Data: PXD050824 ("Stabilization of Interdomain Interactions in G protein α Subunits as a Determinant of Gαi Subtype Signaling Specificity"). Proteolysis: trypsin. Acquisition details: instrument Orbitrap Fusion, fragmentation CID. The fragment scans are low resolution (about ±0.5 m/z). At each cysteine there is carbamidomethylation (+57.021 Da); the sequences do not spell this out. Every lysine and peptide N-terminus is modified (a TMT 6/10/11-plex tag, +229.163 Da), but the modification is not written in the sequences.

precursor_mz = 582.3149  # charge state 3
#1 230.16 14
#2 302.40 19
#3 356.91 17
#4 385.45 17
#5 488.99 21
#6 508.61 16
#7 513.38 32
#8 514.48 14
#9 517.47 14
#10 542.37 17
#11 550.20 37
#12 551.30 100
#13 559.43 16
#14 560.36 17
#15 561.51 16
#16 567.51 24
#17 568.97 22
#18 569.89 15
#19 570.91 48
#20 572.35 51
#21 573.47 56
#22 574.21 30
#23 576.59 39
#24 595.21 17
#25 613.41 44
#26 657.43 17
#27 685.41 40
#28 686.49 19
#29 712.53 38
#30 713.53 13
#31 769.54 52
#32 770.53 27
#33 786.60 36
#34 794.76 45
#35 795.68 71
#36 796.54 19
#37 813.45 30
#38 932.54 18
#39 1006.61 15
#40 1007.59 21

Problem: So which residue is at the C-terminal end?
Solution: Arginine (R).

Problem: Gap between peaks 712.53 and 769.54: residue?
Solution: Gap 57.01: glycine (G), residue mass 57.02.

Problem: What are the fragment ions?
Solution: 356.91: b5++; 385.45: b6++; 488.99: y8++; 513.38: y4; 514.48: y4 isotope; 517.47: y9++; 542.37: b3; 572.35: b9-H2O++; 576.59: precursor-H2O+++; 613.41: b4; 685.41: y6; 686.49: y6 isotope; 712.53: b5; 713.53: b5 isotope; 769.54: b6; 770.53: b6 isotope; 813.45: y7; 932.54: b7

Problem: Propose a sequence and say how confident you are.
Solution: QALAVGYQTASHNR
Certainty: firm

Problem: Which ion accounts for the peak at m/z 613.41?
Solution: The m/z 613.41 peak is b4, meaning the first 4 residues (QALA), charge 1+.

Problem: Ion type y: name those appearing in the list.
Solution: y4, y6, y7, y8 and y9.

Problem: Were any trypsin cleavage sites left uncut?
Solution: Zero missed sites.

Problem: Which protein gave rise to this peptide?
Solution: YEATS domain-containing protein 2 (YEATS2, Q9ULM3), residues 1374 to 1387.